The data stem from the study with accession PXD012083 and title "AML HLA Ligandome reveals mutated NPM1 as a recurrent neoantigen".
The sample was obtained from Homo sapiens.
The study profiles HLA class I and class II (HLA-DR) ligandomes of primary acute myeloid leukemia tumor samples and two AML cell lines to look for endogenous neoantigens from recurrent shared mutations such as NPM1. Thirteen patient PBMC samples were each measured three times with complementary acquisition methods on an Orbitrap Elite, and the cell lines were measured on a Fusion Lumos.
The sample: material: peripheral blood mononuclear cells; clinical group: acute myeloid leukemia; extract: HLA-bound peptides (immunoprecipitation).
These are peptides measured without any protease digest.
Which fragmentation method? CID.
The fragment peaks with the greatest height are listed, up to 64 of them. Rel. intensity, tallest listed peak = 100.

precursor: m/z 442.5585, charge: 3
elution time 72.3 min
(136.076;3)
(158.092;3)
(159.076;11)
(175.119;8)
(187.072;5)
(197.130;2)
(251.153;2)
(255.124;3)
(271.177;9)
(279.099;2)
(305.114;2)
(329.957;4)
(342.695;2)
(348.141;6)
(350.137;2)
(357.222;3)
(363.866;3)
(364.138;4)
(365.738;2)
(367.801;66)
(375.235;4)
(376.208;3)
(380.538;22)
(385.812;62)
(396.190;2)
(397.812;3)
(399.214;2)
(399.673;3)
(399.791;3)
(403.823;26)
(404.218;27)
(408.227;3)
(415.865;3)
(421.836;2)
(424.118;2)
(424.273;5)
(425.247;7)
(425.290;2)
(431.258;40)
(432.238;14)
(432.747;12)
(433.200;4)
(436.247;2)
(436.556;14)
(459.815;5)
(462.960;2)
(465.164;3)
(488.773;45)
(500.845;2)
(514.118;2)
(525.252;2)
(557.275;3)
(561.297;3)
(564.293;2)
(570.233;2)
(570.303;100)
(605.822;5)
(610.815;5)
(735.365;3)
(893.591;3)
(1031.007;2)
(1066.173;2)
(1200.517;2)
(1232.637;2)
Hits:
1) DAYDMRKALSR (firm, 99%)
PTMs: none | Formula: C55H92N18O18S | Calculated mass: 1324.6558 Da | Error: -1.6 ppm | Species: Homo sapiens | Measured neutral mass: 1324.654 Da | Order taken from the database: R6-A8, L9-S10
Assigned peaks:
(136.076;3) Y immonium
(158.092;3) y1-NH3
(159.076;11) a2
(175.119;8) y1
(187.072;5) b2
(197.130;2) none
(251.153;2) none
(255.124;3) none
(271.177;9) none
(279.099;2) internal YD
(305.114;2) none
(329.957;4) none
(342.695;2) none
(348.141;6) none
(350.137;2) b3
(357.222;3) y3-H2O
(363.866;3) none
(364.138;4) none
(365.738;2) y6++
(367.801;66) none
(375.235;4) y3
(376.208;3) none
(380.538;22) y9+++
(385.812;62) none
(396.190;2) none
(397.812;3) none
(399.214;2) none
(399.673;3) none
(399.791;3) none
(403.823;26) none
(404.218;27) y10+++
(408.227;3) none
(415.865;3) none
(421.836;2) none
(424.118;2) none
(424.273;5) none
(425.247;7) none
(425.290;2) none
(431.258;40) y7++
(432.238;14) none
(432.747;12) none
(433.200;4) none
(436.247;2) none
(436.556;14) parent-H2O+++
(459.815;5) none
(462.960;2) none
(465.164;3) b4
(488.773;45) y8++
(500.845;2) none
(514.118;2) none
(525.252;2) none
(557.275;3) none
(561.297;3) y9-H2O++
(564.293;2) none
(570.233;2) none
(570.303;100) y9++
(605.822;5) y10++
(610.815;5) none
(735.365;3) none
(893.591;3) none
(1031.007;2) none
(1066.173;2) none
(1200.517;2) none
(1232.637;2) none